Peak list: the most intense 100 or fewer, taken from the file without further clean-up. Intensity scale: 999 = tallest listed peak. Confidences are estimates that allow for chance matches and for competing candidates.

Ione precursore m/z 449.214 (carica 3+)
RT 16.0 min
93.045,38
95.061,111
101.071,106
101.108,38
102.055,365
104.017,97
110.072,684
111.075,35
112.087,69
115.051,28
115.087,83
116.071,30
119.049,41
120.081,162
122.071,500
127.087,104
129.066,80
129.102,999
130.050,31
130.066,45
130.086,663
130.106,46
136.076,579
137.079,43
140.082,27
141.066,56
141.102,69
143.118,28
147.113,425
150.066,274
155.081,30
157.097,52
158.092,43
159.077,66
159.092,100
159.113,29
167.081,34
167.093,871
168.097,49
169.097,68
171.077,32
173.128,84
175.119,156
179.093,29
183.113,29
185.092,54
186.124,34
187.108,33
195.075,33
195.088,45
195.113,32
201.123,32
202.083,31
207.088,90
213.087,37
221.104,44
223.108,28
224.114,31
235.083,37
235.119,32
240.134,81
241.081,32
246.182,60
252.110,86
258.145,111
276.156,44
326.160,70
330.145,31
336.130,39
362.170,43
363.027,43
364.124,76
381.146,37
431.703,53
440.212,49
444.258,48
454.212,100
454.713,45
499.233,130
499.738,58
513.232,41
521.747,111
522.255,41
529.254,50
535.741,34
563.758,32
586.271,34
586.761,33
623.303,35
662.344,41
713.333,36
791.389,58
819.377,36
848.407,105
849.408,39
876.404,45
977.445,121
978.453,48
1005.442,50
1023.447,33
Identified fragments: 147.113 y(1), 276.156 y(2), 623.303 y(5), 252.110 b(2), 381.146 b(3), 362.170 b(5)++, 454.212 b(7)++, 535.741 b(8)++, 129.102 y(1)-H2O, 130.086 y(1)-NH3, 258.145 y(2)-H2O, 130.066 y(2)-NH3++, 167.093 a(1), 224.114 a(2), 529.254 internal GEWR, 101.108 imm(K), 102.055 imm(E), 110.072 imm(H), 112.087 imm(R-NH3), 136.076 imm(Y), 159.092 imm(W), 111.075 imm(H) isotope, 137.079 imm(Y) isotope, 168.097 a(1) isotope, 454.713 b(7)++ isotope
Possible peptides:
#1 H(cam)GEWRPSYEK | 65%
#2 (cam)-HGEWRPSYEK | 25%
The peaks do not settle the modification site.
Neutral mass: 1344.620 Da

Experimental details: Protein cleavage by trypsin. Ion dissociation was performed by HCD.